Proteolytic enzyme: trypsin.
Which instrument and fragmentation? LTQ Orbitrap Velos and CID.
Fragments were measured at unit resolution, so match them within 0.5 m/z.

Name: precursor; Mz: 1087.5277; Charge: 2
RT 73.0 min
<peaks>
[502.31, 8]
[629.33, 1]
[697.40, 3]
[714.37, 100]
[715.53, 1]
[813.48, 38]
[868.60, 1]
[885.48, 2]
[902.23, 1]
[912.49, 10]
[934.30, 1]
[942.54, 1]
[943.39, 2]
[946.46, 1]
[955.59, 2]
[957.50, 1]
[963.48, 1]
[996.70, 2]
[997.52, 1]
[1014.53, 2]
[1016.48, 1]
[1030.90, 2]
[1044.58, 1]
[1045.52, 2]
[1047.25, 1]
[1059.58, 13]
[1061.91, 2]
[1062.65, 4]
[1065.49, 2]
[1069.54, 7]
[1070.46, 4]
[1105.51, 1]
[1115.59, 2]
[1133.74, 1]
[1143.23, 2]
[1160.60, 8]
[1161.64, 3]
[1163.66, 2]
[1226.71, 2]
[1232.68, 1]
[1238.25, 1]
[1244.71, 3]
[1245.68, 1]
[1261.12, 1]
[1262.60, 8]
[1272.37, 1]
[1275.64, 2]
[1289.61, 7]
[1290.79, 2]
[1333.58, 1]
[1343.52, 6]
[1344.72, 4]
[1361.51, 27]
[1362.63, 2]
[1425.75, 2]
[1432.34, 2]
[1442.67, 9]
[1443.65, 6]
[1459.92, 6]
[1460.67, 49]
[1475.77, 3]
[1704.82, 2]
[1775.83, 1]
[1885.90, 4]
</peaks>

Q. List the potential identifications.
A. VEAVANDWETFVVPDNVGGR (confident)

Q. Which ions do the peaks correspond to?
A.
| m/z | ion |
|---|---|
| 502.31 | y5 |
| 714.37 | y7 |
| 813.48 | y8 |
| 912.49 | y9 |
| 1059.58 | y10 |
| 1160.60 | y11 |
| 1289.61 | y12 |
| 1475.77 | y13 |
| 885.48 | b8 |
| 1262.60 | b11 |
| 1361.51 | b12 |
| 1460.67 | b13 |
| 1885.90 | b17 |
| 697.40 | y7-NH3 |
| 1244.71 | b11-H2O |
| 1343.52 | b12-H2O |
| 1442.67 | b13-H2O |
| 715.53 | y7 iso1 |
| 1161.64 | y11 iso1 |
| 1245.68 | b11-H2O iso1 |
| 1290.79 | y12 iso1 |
| 1362.63 | b12 iso1 |